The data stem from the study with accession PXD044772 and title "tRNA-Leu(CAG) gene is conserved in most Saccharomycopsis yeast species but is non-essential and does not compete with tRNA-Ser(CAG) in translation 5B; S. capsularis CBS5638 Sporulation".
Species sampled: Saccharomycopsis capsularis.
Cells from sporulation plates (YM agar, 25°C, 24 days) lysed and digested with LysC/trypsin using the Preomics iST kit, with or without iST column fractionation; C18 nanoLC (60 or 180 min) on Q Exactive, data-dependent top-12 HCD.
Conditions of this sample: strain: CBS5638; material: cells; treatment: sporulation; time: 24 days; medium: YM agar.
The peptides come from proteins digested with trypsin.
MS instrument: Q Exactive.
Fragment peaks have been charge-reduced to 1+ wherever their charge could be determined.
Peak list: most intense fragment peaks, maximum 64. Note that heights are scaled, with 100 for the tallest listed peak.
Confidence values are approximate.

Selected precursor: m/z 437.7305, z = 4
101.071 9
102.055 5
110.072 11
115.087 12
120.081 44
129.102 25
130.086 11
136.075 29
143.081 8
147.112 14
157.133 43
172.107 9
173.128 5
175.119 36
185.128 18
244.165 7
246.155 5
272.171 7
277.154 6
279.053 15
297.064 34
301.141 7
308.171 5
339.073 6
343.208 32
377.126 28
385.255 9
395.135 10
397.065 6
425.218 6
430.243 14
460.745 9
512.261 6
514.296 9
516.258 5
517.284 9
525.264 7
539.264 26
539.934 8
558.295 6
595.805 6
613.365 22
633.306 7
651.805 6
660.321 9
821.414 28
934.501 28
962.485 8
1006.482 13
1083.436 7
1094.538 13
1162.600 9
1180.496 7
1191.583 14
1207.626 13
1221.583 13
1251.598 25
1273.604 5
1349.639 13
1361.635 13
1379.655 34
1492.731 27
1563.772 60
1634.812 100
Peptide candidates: {"IAALQSAGVIVEQSPAR + a calcium ion in place of two protons (+37.947 Da) (site open)": 0.90}
Measured neutral mass: 1746.893 Da
Peak labels: Imm-Q (101.071) | int. AA-CO (115.087) | int. AA (143.081) | a2 (157.133) | y3²⁺ (172.107) | y1 (175.119) | b2 (185.128) | y2 (246.155) | y3 (343.208) | y4 (430.243) | y5 (558.295) | y12 (1251.598) | y13-H2O (1361.635) | y13 (1379.655) | y14 (1492.731) | y15 (1563.772) | y16 (1634.812)